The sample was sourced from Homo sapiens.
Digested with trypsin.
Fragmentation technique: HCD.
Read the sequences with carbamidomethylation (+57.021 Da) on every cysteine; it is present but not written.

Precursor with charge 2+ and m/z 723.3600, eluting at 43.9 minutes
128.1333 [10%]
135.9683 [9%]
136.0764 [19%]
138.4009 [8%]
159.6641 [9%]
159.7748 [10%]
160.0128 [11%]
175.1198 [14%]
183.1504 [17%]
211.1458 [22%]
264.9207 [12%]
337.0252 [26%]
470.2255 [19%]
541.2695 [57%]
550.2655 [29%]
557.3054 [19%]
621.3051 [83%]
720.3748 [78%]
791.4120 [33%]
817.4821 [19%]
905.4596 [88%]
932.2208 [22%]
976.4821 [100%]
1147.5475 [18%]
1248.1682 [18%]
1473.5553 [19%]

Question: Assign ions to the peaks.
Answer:
* 175.1198 = y1
* 183.1504 = internal PI-CO
* 211.1458 = internal PI
* 470.2255 = b5
* 541.2695 = b6
* 550.2655 = y4
* 557.3054 = y5-CH4SO
* 621.3051 = y5
* 720.3748 = y6
* 791.4120 = y7
* 905.4596 = y8
* 976.4821 = y9

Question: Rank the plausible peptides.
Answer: SGDPIANAVADM(+15.99)LR
P(correct): 99%

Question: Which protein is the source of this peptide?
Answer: Tropomodulin-4 (TMOD4, Q9NZQ9), residues 236 to 249.

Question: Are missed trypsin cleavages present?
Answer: No missed cleavages.

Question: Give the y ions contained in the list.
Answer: y1, y4, y5, y6, y7, y8 and y9.